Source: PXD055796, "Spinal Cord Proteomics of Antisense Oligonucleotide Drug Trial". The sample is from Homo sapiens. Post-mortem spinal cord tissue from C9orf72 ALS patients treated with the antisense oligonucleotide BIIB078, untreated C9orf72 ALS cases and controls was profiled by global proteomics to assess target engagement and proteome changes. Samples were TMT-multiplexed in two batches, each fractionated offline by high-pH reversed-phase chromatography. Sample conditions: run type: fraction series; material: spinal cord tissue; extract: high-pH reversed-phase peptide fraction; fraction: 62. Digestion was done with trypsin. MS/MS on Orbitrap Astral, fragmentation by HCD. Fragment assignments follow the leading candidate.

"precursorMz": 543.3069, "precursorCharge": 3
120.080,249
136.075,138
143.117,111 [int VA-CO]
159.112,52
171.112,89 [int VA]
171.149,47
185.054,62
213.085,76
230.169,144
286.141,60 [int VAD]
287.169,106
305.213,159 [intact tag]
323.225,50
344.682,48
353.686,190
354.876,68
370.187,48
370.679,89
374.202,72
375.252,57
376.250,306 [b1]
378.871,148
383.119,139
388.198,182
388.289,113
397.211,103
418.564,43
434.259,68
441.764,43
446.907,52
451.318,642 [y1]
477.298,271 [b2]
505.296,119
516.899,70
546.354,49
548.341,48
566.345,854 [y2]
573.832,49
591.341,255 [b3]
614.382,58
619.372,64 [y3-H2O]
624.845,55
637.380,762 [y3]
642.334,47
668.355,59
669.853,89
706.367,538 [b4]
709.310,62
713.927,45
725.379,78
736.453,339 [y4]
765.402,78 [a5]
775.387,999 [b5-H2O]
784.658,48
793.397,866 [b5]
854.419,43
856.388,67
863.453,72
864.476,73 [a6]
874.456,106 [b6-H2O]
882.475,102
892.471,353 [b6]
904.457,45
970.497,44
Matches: {"(+304.21)-ATNDSVVADK(+304.21)": "99%"}
PTMs: a TMTpro tag on the N-terminus and a TMTpro tag on K10
Mass error: -5.2 ppm
Bonds covered: 9 of 9
Species: Homo sapiens
Observed mass: 1626.899 Da